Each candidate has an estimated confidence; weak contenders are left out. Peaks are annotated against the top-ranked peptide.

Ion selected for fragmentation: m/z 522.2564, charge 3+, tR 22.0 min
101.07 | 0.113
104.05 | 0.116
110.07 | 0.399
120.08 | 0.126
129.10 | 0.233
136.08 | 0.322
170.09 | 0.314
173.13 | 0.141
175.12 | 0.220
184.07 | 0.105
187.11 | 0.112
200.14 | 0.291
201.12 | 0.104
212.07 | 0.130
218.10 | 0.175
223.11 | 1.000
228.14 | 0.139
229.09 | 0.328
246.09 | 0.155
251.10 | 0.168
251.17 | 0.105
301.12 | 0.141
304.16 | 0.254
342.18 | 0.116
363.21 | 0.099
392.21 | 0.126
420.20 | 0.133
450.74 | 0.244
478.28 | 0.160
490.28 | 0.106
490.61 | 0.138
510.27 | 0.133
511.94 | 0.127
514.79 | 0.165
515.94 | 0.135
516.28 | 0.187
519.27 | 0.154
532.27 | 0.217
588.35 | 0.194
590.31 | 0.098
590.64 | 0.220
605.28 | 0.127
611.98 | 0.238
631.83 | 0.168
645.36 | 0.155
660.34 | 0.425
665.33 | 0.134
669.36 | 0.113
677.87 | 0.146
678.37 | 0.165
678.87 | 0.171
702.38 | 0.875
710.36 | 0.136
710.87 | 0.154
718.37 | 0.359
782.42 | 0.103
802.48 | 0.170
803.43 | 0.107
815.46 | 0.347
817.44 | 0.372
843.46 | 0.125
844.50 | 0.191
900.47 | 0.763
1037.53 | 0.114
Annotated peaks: 900.47: y8, 660.34: y12 2+, 110.07: imm H, 450.74: y8 2+, 175.12: y1, 218.10: a2, 631.83: y11 2+, 478.28: y4, 246.09: b2, 519.27: y9 2+, 510.27: y9-H2O 2+, 120.08: imm F, 104.05: imm M, 1037.53: y9, 101.07: imm Q, 803.43: y7
Leading candidate: NMGPQHPSTHGVFR [firm]
Modified residues: none | Theoretical neutral mass: 1563.7365 Da | Mass error: +7.0 ppm | Cleavages seen: 7 of 13 | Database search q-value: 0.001 | Measured neutral mass: 1563.747 Da | Peptide ends: one end was not made by the enzyme | Order not fixed by the main ion series: N1-M2, P4-Q5, S8-H10, G11-F13

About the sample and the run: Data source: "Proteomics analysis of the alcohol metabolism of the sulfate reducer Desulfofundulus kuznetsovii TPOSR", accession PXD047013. The sample originates from Desulfofundulus sp. TPOSR. Experimental condition: strain: TPOSR (DSM 110707); genome: GCF_011393055.1; material: cells; treatment: lactate (20 mM) as electron donor; time: mid-exponential phase. Enzymatic digestion was performed using trypsin. MS2 spectra: HCD, acquired on Orbitrap Exploris 480.